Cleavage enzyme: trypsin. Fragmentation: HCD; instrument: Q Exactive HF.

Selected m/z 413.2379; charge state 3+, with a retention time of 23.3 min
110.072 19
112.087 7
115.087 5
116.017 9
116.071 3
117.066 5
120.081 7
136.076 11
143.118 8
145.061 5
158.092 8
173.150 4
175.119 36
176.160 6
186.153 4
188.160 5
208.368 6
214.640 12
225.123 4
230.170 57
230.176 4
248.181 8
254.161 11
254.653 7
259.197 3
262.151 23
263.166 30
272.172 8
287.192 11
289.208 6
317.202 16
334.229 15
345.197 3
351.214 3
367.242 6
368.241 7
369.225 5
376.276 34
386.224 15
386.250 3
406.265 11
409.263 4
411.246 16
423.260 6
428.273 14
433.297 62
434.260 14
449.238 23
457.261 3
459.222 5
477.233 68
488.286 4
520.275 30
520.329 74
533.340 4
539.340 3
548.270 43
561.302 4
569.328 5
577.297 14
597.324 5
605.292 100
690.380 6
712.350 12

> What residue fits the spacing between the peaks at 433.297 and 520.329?
They sit 87.032 apart, and that matches serine (S) (residue mass 87.032).

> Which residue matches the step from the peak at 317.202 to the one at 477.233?
The spacing of 160.031 matches cysteine (C) with carbamidomethylation, whose residue mass is 160.031.

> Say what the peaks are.
376.276 y1
433.297 y2
520.329 y3
317.202 b1
477.233 b2
548.270 b3
605.292 b4
459.222 b2-H2O
289.208 a1
449.238 a2
520.275 a3
577.297 a4
117.066 int. SG-CO
145.061 int. SG
230.170 whole tag

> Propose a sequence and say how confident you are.
(tmt)-SC(cam)AGISGK(tmt)
P(correct): 0.99